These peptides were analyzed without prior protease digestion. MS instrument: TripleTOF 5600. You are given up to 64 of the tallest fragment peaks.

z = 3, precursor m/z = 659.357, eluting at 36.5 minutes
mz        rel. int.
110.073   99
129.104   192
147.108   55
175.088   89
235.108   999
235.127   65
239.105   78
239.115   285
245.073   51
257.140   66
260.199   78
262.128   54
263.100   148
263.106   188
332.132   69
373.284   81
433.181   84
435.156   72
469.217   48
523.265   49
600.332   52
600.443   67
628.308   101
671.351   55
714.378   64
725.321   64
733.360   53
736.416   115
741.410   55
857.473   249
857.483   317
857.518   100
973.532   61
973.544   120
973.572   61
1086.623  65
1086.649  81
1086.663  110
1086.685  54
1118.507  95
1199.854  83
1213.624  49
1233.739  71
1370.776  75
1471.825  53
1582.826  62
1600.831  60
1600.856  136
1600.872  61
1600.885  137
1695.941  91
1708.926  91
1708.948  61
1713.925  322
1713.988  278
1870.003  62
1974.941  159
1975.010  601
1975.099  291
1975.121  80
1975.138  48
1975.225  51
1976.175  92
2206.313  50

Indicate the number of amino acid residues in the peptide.
Number of residues: 16.

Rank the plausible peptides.
1. DFLETHFLDEEVKLIK (99%)

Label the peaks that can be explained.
{"a_2": 235.108, "y_14": 1713.925, "y_14++": 857.473, "y_1-H2O": 129.104, "b_2": 263.100, "y_13": 1600.856, "y_8": 973.544, "y_12++": 736.416, "Imm-H": 110.073, "b_9": 1118.507, "y_14-H2O": 1695.941, "y_3": 373.284, "y_9": 1086.649, "y_2": 260.199, "y_11": 1370.776, "y_10": 1233.739, "y_5": 600.443, "b_6-H2O": 725.321, "y_13-H2O": 1582.826, "y_1": 147.108, "y_12": 1471.825}

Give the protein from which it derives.
Ferritin light chain (FTL, P02792), residues 128 to 143.

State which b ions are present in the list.
b2 and b9.

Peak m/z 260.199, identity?
m/z 260.199 is identified as y_2, representing the last 2 residues (IK), charge 1+.